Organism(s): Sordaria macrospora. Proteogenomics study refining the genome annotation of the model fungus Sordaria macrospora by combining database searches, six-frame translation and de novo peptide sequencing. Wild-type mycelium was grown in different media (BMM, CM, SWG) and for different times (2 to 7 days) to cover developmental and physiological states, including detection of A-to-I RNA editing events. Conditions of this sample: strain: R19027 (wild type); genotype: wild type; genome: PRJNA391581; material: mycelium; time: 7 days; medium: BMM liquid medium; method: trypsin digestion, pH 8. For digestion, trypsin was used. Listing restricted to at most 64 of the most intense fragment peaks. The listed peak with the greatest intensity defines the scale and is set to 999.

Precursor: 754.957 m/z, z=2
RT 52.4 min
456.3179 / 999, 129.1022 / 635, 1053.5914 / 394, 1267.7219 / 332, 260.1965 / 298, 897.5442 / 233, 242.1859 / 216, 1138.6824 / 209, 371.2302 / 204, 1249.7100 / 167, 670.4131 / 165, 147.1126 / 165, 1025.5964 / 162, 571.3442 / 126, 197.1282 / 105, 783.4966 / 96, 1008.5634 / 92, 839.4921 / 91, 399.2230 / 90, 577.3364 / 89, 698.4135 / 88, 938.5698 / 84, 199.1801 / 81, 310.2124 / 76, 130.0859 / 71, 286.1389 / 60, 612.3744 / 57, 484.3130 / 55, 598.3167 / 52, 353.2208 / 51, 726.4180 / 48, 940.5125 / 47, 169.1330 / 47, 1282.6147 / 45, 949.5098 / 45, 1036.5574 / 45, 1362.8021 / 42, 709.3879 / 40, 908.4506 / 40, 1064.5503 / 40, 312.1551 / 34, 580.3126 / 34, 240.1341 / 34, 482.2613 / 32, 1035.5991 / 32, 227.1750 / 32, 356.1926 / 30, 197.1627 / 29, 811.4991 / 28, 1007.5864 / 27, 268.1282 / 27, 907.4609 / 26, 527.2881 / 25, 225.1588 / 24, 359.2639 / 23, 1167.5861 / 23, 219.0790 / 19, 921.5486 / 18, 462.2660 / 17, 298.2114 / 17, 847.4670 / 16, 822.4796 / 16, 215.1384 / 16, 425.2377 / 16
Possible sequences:
1. LKELQNIVDPVLK - very strong, 99%
Cleavages seen: 12 of 12
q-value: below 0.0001
From protein: Uncharacterized protein (SMACR_08187, A0A8S8ZLK3)
Location: 748-760
Taxon: Sordaria macrospora
Precursor neutral mass: 1507.899 Da
Order not fixed by the main ion series: none
Assignments: 129.1022 (y1-H2O), 130.0859 (y1-NH3), 147.1126 (y1), 169.1330 (internal PV-CO), 197.1282 (internal PV), 225.1588 (b2-NH3), 242.1859 (b2), 260.1965 (y2), 310.2124 (internal PVL), 312.1551 (internal VDP), 353.2208 (b3-H2O), 356.1926 (internal LQN), 359.2639 (y3), 371.2302 (b3), 425.2377 (internal IVDP), 456.3179 (y4), 484.3130 (b4), 571.3442 (y5), 612.3744 (b5), 670.4131 (y6), 698.4135 (y12++), 709.3879 (b6-NH3), 726.4180 (b6), 783.4966 (y7), 811.4991 (a7), 822.4796 (b7-NH3), 839.4921 (b7), 897.5442 (y8), 921.5486 (b8-NH3), 938.5698 (b8), 1007.5864 (y9-H2O), 1008.5634 (y9-NH3), 1025.5964 (y9), 1036.5574 (b9-NH3), 1053.5914 (b9), 1138.6824 (y10), 1249.7100 (b11), 1267.7219 (y11), 1362.8021 (b12)